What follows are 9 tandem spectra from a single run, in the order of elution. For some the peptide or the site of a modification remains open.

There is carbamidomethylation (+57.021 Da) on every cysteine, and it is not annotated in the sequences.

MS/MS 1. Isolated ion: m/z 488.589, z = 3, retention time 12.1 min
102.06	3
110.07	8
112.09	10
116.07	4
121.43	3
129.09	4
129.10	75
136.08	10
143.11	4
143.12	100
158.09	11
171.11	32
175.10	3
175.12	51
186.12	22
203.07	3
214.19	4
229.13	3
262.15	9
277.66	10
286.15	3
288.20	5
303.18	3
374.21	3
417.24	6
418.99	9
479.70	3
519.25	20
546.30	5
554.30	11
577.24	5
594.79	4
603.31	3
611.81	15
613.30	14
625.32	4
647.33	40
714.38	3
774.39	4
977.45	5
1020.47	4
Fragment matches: 175.12 -> y1 +R, 303.18 -> y2 +Q, 374.21 -> y3 +A, 546.30 -> y5 +AT, 519.25 -> y10²⁺, 611.81 -> y12²⁺ +GK, 647.33 -> y13²⁺ +A, 171.11 -> b2 +AV, 158.09 -> y1-NH3, 286.15 -> y2-NH3, 229.13 -> y4-H2O²⁺, 1020.47 -> y10-NH3, 143.12 -> a2, 186.12 -> GK internal, 112.09 -> R-NH3 immonium
Ranking:
* AVAGKPTAAEATAQR and a sodium ion in place of a proton (+21.982 Da), position not fixed by the fragments (0.90)

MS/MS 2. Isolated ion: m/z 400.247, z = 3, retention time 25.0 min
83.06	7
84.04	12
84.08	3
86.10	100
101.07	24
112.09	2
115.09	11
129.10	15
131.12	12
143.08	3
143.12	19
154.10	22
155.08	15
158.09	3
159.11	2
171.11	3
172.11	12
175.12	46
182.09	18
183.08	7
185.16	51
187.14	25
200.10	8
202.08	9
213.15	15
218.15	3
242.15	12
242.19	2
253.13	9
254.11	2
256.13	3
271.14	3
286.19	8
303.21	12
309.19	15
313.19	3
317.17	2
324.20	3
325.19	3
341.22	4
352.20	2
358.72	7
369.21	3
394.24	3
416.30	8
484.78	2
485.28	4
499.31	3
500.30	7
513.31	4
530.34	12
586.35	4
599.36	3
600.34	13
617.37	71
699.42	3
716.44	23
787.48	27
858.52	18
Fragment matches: none
Ranking: not identified

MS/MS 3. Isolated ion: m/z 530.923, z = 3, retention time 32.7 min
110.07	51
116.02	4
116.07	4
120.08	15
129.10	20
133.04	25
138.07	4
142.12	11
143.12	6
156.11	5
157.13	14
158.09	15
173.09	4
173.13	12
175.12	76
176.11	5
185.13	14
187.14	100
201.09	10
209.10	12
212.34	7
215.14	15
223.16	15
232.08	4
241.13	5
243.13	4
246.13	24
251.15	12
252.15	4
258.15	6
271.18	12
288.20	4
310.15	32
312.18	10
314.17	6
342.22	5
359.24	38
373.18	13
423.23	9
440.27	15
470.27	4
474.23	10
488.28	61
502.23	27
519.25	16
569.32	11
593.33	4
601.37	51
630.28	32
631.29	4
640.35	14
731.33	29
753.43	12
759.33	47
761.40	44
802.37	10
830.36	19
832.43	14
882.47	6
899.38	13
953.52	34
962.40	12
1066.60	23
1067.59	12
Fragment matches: none
Ranking: unidentified

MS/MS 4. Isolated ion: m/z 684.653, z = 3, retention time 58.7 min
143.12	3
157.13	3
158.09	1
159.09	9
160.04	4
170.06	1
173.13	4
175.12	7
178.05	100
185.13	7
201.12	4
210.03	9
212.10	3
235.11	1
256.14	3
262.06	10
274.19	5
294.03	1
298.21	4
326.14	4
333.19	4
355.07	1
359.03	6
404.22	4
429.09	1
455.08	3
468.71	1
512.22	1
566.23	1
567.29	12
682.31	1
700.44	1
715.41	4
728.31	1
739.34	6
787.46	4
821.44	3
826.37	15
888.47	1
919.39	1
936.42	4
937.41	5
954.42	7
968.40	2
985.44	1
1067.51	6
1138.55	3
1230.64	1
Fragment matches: 175.12 -> y1 +R, 333.19 -> y3 +GT, 404.22 -> y4 +A, 567.29 -> y5 +Y, 682.31 -> y6 +D, 739.34 -> y7 +G, 826.37 -> y8 +S, 954.42 -> y9 +Q, 201.12 -> b2 +LS, 158.09 -> y1-NH3, 936.42 -> y9-H2O, 937.41 -> y9-NH3, 468.71 -> y9-H2O²⁺, 173.13 -> a2, 326.14 -> PNN internal, 512.22 -> PNNW internal, 159.09 -> W immonium
Ranking:
* LSADPNNWAQQSGDYAGTR as its M+1 isotope (0.85)
Elemental formula: C86H127N27O32; Bonds covered: 9 of 18; Residues whose order the peaks leave open: L1-S2, A3-Q10, G17-T18

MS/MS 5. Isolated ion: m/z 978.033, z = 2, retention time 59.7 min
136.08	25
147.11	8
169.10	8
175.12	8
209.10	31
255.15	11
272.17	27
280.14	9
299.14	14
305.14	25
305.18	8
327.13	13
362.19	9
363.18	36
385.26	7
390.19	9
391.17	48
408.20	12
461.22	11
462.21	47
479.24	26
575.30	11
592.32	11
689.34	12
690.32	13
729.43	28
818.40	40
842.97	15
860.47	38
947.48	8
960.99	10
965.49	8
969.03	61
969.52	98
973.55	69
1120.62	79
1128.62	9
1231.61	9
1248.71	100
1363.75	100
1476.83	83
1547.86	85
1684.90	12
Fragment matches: none
Ranking: unidentified

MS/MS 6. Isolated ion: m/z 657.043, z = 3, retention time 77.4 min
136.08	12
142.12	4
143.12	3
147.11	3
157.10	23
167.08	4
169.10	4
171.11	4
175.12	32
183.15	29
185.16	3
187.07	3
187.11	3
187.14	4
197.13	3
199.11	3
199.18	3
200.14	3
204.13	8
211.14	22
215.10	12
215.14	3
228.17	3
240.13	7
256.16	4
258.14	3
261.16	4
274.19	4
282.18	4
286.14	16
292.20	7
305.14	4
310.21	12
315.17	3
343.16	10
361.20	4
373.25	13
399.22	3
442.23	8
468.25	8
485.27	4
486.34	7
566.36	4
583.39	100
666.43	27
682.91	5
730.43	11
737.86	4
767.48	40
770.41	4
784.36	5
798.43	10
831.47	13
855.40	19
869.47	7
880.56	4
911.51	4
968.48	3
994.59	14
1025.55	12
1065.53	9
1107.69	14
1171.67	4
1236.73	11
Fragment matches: 175.12 -> y1 +R, 274.19 -> y2 +V, 373.25 -> y3 +V, 486.34 -> y4 +I, 583.39 -> y5 +P, 292.20 -> y5²⁺, 157.10 -> b2 +GV, 256.16 -> b3 +V, 442.23 -> b5 +DA, 798.43 -> b8 +VKE, 911.51 -> b9 +L, 566.36 -> y5-NH3, 228.17 -> a3, 286.14 -> VDA internal, 310.21 -> PIV internal
Ranking:
* GVVDAVKELEITMPIVVR as its M+1 isotope (0.99)
Elemental formula: C88H154N22O26S; Bonds covered: 10 of 17; Residues whose order the peaks leave open: G1-V2, D4-A5, V6-E8, E10-M13

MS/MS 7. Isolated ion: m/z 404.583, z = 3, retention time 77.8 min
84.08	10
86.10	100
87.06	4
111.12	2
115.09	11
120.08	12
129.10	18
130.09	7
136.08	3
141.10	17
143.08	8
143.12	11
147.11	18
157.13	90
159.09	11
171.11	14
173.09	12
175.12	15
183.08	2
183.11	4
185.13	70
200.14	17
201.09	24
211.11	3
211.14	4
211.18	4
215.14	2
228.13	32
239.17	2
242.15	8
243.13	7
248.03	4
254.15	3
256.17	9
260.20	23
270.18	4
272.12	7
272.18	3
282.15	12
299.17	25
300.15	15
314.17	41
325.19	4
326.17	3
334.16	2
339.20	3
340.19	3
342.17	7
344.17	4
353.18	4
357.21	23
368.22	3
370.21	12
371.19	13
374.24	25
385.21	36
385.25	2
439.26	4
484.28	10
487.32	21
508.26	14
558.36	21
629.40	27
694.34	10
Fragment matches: 147.11 -> y1 +K, 260.20 -> y2 +L, 374.24 -> y3 +N, 487.32 -> y4 +L, 558.36 -> y5 +A, 629.40 -> y6 +A, 171.11 -> b2 +AV, 314.17 -> b3 +E[+14.0157], 385.21 -> b4 +A, 484.28 -> b5 +V, 129.10 -> y1-H2O, 130.09 -> y1-NH3, 357.21 -> y3-NH3, 143.12 -> a2, 242.15 -> VAA internal, 256.17 -> AAL internal, 270.18 -> AVV internal, 299.17 -> ALN internal, 370.21 -> AALN internal, 84.08 -> K-NH3 immonium, 86.10 -> L/I immonium, 87.06 -> N immonium
Ranking:
* AVE[+14.0157]AVVAALNLK (0.75)

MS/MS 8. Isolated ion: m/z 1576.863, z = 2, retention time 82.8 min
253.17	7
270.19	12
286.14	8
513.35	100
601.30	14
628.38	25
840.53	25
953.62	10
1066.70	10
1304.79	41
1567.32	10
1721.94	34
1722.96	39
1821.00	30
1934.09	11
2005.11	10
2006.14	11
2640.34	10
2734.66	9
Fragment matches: 513.35 -> y4, 628.38 -> y5 +D, 840.53 -> y7 +LV, 953.62 -> y8 +I, 1066.70 -> y9 +L, 1304.79 -> y11 +TH, 1721.94 -> y16, 1821.00 -> y17 +V, 1934.09 -> y18 +L, 2005.11 -> y19 +A, 601.30 -> b6, 1567.32 -> precursor-NH3²⁺, 270.19 -> LR internal, 286.14 -> GEV internal, 1722.96 -> y16 M+1
Ranking:
* ALGEVMVQNGFALVSGGTDTHLILVDLRPK as its M+2 isotope (0.80)
* ALGEVMVQN[+0.9840]GFALVSGGTDTHLILVDLRPK as its M+1 isotope (0.05)
Deamidation and a 13C precursor both add about 1 Da.

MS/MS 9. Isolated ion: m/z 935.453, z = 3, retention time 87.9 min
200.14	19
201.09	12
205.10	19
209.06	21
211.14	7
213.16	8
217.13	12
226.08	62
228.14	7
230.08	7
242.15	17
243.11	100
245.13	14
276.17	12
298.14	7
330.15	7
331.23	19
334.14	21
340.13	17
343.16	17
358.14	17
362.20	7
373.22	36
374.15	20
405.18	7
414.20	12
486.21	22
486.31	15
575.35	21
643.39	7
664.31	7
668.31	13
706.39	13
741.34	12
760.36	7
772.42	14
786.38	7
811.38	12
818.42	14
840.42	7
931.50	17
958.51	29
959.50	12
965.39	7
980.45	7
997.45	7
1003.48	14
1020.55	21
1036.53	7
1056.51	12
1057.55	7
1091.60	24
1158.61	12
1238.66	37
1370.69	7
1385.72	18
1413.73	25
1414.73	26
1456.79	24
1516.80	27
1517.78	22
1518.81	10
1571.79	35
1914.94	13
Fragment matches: 331.23 -> y3 +KLA, 575.35 -> y5 +PF, 706.39 -> y6 +M, 1020.55 -> y9 +GKD[+14.0157], 1091.60 -> y10 +A, 1238.66 -> y11 +F, 1385.72 -> y12 +F, 1571.79 -> y14 +DA, 243.11 -> b2 +NQ, 374.15 -> b3 +M, 226.08 -> b2-NH3, 334.14 -> GFE internal, 343.16 -> LDN internal, 358.14 -> D[+14.0157]MP internal, 373.22 -> PFK internal, 405.18 -> GFEA internal, 414.20 -> ALDN internal, 486.31 -> PFKL internal
Ranking:
* NQMGFEALDNIDAFFAGKD[+14.0157]MPFKLA (0.30)
* NQMGFEALDNIDAFFAGK[+14.0157]DMPFKLA (0.10)
The doubt is over which residue is modified.

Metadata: The sample analysed here came from Hyphomicrobium sp. MC8b. Sample conditions: strain: MC8b; material: cells; medium: mineral minimal medium; time: exponential phase; genome: PRJEB40967. Digestion enzyme: trypsin. The experiment used Q Exactive HF as its mass spectrometer.